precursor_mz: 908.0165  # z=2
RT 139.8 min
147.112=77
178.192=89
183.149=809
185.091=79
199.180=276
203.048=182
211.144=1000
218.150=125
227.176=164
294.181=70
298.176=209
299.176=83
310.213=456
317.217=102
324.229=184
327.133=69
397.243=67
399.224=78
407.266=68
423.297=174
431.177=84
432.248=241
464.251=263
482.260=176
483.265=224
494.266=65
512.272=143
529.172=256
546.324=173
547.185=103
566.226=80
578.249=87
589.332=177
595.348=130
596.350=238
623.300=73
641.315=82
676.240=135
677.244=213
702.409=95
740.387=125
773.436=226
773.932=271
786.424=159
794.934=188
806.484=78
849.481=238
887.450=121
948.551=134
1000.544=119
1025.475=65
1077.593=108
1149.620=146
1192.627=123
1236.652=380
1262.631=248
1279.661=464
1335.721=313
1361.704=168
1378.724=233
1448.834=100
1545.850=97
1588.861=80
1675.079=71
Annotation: 1279.66 y11, 310.21 PLV internal, 199.18 a2, 1262.63 y11-NH3, 432.25 y4, 849.48 y7, 1378.72 y12, 794.93 y14²⁺, 324.23 b3, 589.33 y5, 423.30 LPLV internal, 1361.70 y12-NH3, 227.18 b2, 786.42 y14-NH3²⁺, 512.27 PLVSD internal, 948.55 y8, 218.15 y2, 1192.63 y10, 1077.59 y9, 317.22 y3, 702.41 y6, 431.18 VSDE internal, 641.32 PLVSDE internal, 1588.86 y14, 147.11 y1, 397.24 PLVS internal
Potential peptides:
1. LLPLVSDEVFIR[Deamidated]DVAK (probable)
Molecular formula: C84H139N19O25
Calculated mass: 1814.0190 Da
Backbone bonds with an ion: 14 of 15
Protein match: Glycogen phosphorylase, brain form (PYGB, P11216)
Protein positions: 522-537
Measured neutral mass: 1814.018 Da
Order not shown by the fragments: none

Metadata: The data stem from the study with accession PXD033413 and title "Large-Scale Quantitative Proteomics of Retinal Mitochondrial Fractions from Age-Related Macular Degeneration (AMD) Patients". The sample analysed here came from Homo sapiens. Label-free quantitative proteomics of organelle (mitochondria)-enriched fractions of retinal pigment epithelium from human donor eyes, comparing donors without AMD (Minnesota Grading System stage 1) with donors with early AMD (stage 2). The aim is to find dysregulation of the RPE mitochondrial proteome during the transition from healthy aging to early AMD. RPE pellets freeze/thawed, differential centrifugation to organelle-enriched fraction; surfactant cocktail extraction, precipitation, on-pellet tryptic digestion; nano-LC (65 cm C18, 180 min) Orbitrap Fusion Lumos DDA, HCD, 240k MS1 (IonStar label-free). The sample: material: retinal pigment epithelium, organelle-enriched fraction; clinical group: early AMD (Minnesota Grading System stage 2). Protein digestion was performed with trypsin. The peptides were measured on Orbitrap Fusion Lumos.